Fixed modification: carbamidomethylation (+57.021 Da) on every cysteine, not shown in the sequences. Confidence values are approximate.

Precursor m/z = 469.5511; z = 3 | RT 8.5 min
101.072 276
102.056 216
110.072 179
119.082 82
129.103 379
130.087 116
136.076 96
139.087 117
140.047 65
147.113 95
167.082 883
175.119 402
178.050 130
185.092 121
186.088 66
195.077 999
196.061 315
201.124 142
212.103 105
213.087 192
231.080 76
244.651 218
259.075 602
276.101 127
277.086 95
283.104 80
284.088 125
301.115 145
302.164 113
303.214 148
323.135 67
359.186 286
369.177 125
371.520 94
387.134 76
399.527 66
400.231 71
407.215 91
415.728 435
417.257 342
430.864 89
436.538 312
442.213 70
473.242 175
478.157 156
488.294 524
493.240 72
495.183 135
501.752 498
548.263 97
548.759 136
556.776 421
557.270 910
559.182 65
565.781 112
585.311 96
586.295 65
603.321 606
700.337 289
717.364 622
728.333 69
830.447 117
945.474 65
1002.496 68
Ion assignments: 175.119 = y1+ +R, 303.214 = y2+ +K, 417.257 = y3+ +N, 488.294 = y4+ +A, 244.651 = y4++, 603.321 = y5+ +D, 302.164 = y5++, 717.364 = y6+ +N, 359.186 = y6++, 830.447 = y7+ +L, 415.728 = y7++, 945.474 = y8+ +D, 473.242 = y8++, 1002.496 = y9+ +G, 501.752 = y9++, 565.781 = y10++ +Q, 277.086 = b2+ +EM[+15.9949], 400.231 = y3-NH3+, 585.311 = y5-H2O+, 586.295 = y5-NH3+, 700.337 = y6-NH3+, 407.215 = y7-NH3++, 493.240 = y9-NH3++, 556.776 = y10-H2O++, 557.270 = y10-NH3++, 213.087 = b2-CH4SO+, 259.075 = b2-H2O+, 387.134 = b3-H2O+, 559.182 = b5-H2O+, 102.056 = a1+, 186.088 = internal QG, 276.101 = internal M[+15.9949]Q, 301.115 = internal QGD, 101.072 = immonium Q
Likeliest peptide: EM[+15.9949]QGDLNDANKR (confidence 99%)
Formula: C54H91N19O23S
Calculated mass: 1405.6256 Da
Precursor mass error: +4.2 ppm
Intensity explained: 61%
Backbone bonds with an ion: 10 of 11
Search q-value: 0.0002
Measured neutral mass: 1405.631 Da

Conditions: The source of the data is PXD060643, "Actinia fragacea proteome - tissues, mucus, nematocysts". The sample was sourced from Actinia fragacea. Sample details: extract: SDT buffer protein extract, trypsin digest. Proteolysis: trypsin. Peptides were fragmented with HCD and the spectra were recorded on Q Exactive HF.